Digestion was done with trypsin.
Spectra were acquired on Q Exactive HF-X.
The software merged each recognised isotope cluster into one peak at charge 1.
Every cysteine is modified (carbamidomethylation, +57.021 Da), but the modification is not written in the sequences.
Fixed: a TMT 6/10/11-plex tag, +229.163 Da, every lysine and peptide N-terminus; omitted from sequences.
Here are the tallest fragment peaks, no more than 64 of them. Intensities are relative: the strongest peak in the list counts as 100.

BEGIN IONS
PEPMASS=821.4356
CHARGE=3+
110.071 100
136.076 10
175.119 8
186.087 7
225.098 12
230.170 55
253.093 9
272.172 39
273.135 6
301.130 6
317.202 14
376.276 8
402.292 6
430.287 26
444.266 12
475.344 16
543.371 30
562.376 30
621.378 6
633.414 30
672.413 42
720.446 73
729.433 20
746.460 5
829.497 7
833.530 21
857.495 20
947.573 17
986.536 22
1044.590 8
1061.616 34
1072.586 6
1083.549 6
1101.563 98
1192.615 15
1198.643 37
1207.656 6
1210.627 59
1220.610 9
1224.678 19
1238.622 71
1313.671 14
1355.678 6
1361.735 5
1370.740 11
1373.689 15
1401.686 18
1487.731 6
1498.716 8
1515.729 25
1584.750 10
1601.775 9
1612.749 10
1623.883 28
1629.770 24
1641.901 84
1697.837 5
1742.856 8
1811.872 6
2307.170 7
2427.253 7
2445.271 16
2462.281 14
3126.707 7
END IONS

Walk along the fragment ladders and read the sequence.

The precursor at m/z 821.4356 with charge 3+ has a neutral mass of 2461.285 Da.

y-ion series, C-terminus onward, starting at 19.018 (water plus a proton):
y2 475.344: +456.326 = possibly K(+229.16) + V (order not shown)
y3 562.376: +87.032 = S
y4 633.414: +71.038 = A
y5 720.446: +87.032 = S
y6 833.530: +113.084 = L/I
y7 947.573: +114.043 = N
y8 1061.616: +114.043 = N
y9 1224.678: +163.062 = Y
y10 1361.735: +137.057 = H
The gap from the last y ion to the whole peptide (MH+) is 1100.56, which corresponds to a gap that this step does not resolve

b series, read from the N-terminus, starting from a proton (1.007):
b1 317.202: +316.195 = S with the terminal +229.16
b2 430.287: +113.085 = L/I
b3 543.371: +113.084 = L/I
b4 672.413: +129.042 = E
b5 729.433: +57.020 = G
b6 857.495: +128.062 = Q
b7 986.536: +129.041 = E
b8 1101.563: +115.027 = D
b9 1238.622: +137.059 = H
b10 1401.686: +163.064 = Y
b11 1515.729: +114.043 = N
b12 1629.770: +114.041 = N
b13 1742.856: +113.086 = L/I

The steps fix SLLEGQEDHYNNLSAS(456.326 Da), where a mass stands for residues that they leave open. L stands for leucine or isoleucine, which have the same mass.

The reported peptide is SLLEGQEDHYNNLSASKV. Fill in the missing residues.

The gap of 456.326 is K[TMT6plex]V, calculated 456.326.
Total: 2461.285 Da calculated, 2461.285 Da from the precursor.

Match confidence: 0.99
Fragment annotation:
* 110.071 = imm(H)
* 136.076 = imm(Y)
* 186.087 = int. GQ
* 225.098 = int. DH-28
* 230.170 = tag ion
* 253.093 = int. DH
* 273.135 = int. HY-28
* 301.130 = int. HY
* 317.202 = b1
* 402.292 = a2
* 430.287 = b2
* 475.344 = y2
* 543.371 = b3
* 562.376 = y3
* 633.414 = y4
* 672.413 = b4
* 720.446 = y5
* 729.433 = b5
* 829.497 = a6
* 833.530 = y6
* 857.495 = b6
* 947.573 = y7
* 986.536 = b7
* 1044.590 = y8-17
* 1061.616 = y8
* 1083.549 = b8-18
* 1101.563 = b8
* 1207.656 = y9-17
* 1210.627 = a9
* 1220.610 = b9-18
* 1224.678 = y9
* 1238.622 = b9
* 1361.735 = y10
* 1373.689 = a10
* 1401.686 = b10
* 1487.731 = a11
* 1515.729 = b11
* 1601.775 = a12
* 1612.749 = b12-17
* 1629.770 = b12
* 1742.856 = b13
* 1811.872 = b14-18
* 2462.281 = p